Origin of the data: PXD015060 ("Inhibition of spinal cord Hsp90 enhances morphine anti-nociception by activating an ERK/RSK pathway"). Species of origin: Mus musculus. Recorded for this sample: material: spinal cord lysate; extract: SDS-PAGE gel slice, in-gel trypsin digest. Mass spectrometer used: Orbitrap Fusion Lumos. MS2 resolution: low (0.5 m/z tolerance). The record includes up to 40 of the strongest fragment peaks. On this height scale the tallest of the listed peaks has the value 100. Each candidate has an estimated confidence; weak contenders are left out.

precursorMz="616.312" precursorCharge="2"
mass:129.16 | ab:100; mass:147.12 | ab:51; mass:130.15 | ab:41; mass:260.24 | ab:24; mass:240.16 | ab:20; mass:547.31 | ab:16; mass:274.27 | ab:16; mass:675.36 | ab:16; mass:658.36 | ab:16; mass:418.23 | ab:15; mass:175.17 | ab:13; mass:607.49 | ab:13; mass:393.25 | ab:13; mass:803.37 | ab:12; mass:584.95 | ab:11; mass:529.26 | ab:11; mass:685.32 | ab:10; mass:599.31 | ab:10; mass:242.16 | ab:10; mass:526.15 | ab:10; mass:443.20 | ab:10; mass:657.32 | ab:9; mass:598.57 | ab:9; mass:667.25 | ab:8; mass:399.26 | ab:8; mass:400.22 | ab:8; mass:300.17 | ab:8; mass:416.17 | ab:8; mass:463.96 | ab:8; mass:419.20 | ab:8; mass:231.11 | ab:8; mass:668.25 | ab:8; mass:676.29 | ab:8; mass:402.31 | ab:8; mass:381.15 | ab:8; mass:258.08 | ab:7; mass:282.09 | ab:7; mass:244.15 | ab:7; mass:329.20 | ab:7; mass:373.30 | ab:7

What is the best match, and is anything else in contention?
[Ammonia-loss]-QSTEKQEGTLK [99%]

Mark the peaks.
129.16 is y1-18, 147.12 is y1, 242.16 is y2-18, 260.24 is y2, 274.27 is y5^2+, 282.09 is b3-18, 300.17 is b3, 329.20 is y6-18^2+, 402.31 is y7^2+, 418.23 is y4, 529.26 is y5-18 or a5, 547.31 is y5, 607.49 is p-18^2+, 657.32 is y6-18 or a6, 658.36 is y6-17, 667.25 is b6-18, 675.36 is y6, 676.29 is y6 13C, 685.32 is b6, 803.37 is y7

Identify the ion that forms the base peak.
Ion y1-18 is the peak at m/z 129.16: the last residue (K), charge 1+ after loss of water.